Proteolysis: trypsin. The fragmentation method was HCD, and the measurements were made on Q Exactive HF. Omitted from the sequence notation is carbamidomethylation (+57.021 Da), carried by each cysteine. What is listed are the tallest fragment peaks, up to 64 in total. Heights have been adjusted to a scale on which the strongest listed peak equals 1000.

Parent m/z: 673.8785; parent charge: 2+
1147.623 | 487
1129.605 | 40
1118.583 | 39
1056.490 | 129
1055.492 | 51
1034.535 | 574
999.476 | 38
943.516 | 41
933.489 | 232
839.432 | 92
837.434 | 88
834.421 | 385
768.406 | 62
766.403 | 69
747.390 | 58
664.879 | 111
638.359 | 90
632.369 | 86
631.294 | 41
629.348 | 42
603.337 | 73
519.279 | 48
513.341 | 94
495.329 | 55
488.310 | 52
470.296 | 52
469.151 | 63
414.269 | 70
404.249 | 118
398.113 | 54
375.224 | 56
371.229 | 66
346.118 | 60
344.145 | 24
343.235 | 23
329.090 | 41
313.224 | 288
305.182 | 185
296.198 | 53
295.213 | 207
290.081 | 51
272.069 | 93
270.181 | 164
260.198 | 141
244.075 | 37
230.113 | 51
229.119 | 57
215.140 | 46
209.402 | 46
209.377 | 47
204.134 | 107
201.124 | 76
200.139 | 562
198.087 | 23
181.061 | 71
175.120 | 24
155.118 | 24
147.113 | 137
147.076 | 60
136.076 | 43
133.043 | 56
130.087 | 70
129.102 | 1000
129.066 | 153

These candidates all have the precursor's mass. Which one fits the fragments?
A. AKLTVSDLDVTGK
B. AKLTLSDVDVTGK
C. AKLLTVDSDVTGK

The answer is AKLTVSDLDVTGK, option A.

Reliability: 0.99
Peak assignments: 147.113 y(1)+, 204.134 y(2)+, 305.182 y(3)+, 404.249 y(4)+, 519.279 y(5)+, 632.369 y(6)+, 747.390 y(7)+, 834.421 y(8)+, 933.489 y(9)+, 1034.535 y(10)+, 1147.623 y(11)+, 638.359 y(12)++, 200.139 b(2)+, 313.224 b(3)+, 414.269 b(4)+, 513.341 b(5)+, 943.516 b(9)+, 129.102 y(1)-H2O+, 130.087 y(1)-NH3+, 1129.605 y(11)-H2O+, 295.213 b(3)-H2O+, 296.198 b(3)-NH3+, 495.329 b(5)-H2O+, 664.879 prec-H2O++, 201.124 int(TV), 215.140 int(LT), 229.119 int(DL), 343.235 int(KLT), 344.145 int(DLD)
Another precursor seems to contribute: ECGCAYDIDIK, 2+, precursor 672.28. Ions: 260.198 y(2)+, 290.081 b(2)+, 375.224 y(3)+, 488.310 y(4)+, 603.337 y(5)+, 766.403 y(6)+, 837.434 y(7)+